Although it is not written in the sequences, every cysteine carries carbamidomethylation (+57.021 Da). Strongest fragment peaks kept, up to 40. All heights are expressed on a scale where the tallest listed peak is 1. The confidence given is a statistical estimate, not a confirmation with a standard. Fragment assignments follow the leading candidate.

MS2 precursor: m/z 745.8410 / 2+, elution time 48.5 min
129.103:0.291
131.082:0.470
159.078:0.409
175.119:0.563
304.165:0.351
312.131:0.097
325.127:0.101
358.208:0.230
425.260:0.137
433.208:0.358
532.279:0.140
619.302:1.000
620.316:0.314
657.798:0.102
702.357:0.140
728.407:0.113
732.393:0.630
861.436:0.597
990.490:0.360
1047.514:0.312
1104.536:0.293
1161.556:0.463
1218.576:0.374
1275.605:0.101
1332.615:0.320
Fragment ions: 175.119 = y1+ +R, 304.165 = y2+ +E, 433.208 = y3+ +E, 532.279 = y4+ +V, 619.302 = y5+ +S, 732.393 = y6+ +L, 861.436 = y7+ +E, 990.490 = y8+ +E, 1047.514 = y9+ +G, 1104.536 = y10+ +G, 1161.556 = y11+ +G, 1218.576 = y12+ +G, 1275.605 = y13+ +G, 1332.615 = y14+ +G, 159.078 = b2+ +SA, 657.798 = y14-H2O++, 312.131 = b5-H2O+, 131.082 = a2+
Likeliest peptide: SAGGGGGGEELSVEER
Estimated probability: 99%
Lower-ranked matches: none
Mods: none
Chemical formula: C58H95N19O27
Theoretical neutral mass: 1489.6645 Da
Precursor mass error: +2.0 ppm
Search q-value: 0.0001
Observed mass: 1489.667 Da
Order taken from the database: S1-A2

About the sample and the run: Cleavage enzyme: trypsin. MS used: Q Exactive.